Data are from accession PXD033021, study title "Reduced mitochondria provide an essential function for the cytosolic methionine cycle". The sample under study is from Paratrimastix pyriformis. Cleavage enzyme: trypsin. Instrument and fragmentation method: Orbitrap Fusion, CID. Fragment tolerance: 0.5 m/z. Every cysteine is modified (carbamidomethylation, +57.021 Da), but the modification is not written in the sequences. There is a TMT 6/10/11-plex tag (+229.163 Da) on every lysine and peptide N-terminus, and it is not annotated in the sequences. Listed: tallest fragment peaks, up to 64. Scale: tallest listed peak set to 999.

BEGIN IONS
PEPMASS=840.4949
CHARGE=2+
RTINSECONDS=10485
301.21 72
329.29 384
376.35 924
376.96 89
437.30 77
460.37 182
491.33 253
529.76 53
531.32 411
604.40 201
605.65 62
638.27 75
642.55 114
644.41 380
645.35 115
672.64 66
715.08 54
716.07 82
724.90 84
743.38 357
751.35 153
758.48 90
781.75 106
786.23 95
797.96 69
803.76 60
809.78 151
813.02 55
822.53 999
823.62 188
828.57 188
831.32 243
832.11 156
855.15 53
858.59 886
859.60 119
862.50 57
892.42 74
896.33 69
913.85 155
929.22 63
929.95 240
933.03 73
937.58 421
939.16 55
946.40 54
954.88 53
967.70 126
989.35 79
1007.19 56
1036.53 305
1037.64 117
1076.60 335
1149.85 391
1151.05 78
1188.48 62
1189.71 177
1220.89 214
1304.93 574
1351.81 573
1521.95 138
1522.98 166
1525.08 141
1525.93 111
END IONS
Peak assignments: 376.35: y1 +K | 491.33: y2 +D | 604.40: y3 +L | 751.35: y4 +F | 822.53: y5 +A | 937.58: y6 +D | 1036.53: y7 +V | 1149.85: y8 +L | 1220.89: y9 +A | 1351.81: y10 +M | 329.29: b1 +V | 460.37: b2 +M | 531.32: b3 +A | 644.41: b4 +L | 743.38: b5 +V | 858.59: b6 +D | 1076.60: b8 +AF | 1189.71: b9 +L | 1304.93: b10 +D | 301.21: a1 | 831.32: precursor-H2O++ | 645.35: b4 13C | 823.62: y5 13C | 859.60: b6 13C | 1037.64: y7 13C
Leading candidate: VMALVDAFLDK
Confidence: confident
Close rivals: nothing close
Modifications: only the fixed ones
Theoretical neutral mass: 1678.9734 Da
Precursor error: +1.1 ppm
Cleavages seen: 10 of 10
Source protein: E3 ubiquitin-protein ligase CHFR (PAPYR_4937, A0ABQ8UN56)
Location: 256-266